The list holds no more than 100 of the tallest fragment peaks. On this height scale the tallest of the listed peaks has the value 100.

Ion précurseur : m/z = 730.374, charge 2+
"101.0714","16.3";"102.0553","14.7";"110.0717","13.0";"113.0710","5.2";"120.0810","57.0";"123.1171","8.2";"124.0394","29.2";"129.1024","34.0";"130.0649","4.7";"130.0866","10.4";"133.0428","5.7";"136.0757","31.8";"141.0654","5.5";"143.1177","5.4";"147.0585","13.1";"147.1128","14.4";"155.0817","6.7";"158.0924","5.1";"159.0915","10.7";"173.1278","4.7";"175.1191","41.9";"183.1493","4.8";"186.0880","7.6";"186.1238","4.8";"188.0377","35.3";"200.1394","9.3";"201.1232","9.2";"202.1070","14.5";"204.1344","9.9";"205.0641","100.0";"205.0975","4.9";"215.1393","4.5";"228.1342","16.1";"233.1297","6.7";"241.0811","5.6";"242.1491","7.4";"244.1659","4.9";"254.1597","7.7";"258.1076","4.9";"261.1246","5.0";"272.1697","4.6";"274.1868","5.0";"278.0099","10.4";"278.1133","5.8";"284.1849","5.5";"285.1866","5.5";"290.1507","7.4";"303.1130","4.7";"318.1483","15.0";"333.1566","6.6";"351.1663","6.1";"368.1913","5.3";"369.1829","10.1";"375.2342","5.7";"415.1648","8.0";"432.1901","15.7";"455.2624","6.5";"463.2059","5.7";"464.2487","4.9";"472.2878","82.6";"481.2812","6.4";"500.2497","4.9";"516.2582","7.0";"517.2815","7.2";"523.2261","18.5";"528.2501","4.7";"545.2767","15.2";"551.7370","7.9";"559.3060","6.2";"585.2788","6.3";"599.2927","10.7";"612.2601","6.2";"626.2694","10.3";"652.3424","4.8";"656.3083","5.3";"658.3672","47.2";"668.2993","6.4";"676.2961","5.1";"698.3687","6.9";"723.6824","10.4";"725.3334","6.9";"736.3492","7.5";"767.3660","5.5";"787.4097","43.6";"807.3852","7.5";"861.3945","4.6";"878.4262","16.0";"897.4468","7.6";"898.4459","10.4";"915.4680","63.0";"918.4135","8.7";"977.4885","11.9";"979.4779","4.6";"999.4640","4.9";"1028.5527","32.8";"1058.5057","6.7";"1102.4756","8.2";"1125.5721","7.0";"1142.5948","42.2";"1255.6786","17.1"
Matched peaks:
| m/z | ion |
|---|---|
| 205.0641 | b2 |
| 472.2878 | y4 |
| 915.4680 | y7 |
| 658.3672 | y5 |
| 787.4097 | y6 |
| 1142.5948 | y9 |
| 175.1191 | y1 |
| 1028.5527 | y8 |
| 1255.6786 | y10 |
| 101.0714 | imm Q |
| 228.1342 | internal IN |
| 432.1901 | b4 |
| 545.2767 | b5 |
| 318.1483 | b3 |
| 102.0553 | imm E |
| 159.0915 | imm W |
| 898.4459 | y7-17 |
| 200.1394 | internal IN-28 |
| 201.1232 | internal TV |
| 415.1648 | b4-17 |
| 290.1507 | a3 |
| 242.1491 | internal LQ |
| 517.2815 | a5 |
| 1125.5721 | y9-17 |
| 698.3687 | precursor-64^2+ |
| 233.1297 | internal M[+15.9949]I-28 |
| 455.2624 | y4-17 |
| 375.2342 | y3 |
| 141.0654 | b2-64 |
| 656.3083 | b6-17 |
| 368.1913 | b4-64 |
| 158.0924 | y1-17 |
| 261.1246 | internal M[+15.9949]I |
| 274.1868 | y2 |
| 258.1076 | internal QE |
| 528.2501 | b5-17 |
| 173.1278 | internal TV-28 |
Possible peptides:
1. GM[+15.9949]INLQEWPTVR (99%)
Modifications: oxidation on M2
Chemical formula: C64H102N18O19S
Calculated monoisotopic mass: 1458.7289 Da
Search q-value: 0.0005
Measured neutral mass: 1458.733 Da
Cleavage: one end was not made by the enzyme

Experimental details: The material is from Ectocarpus siliculosus. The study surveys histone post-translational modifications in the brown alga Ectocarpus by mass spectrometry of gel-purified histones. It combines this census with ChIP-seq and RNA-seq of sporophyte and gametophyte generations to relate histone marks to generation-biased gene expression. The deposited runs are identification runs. Recorded for this sample: strain: Ec32; material: histones from isolated nuclei; extract: acid-extracted histones, SDS-PAGE gel band, protease digest. Proteins were proteolysed with trypsin. Setup: Q Exactive HF-X, HCD.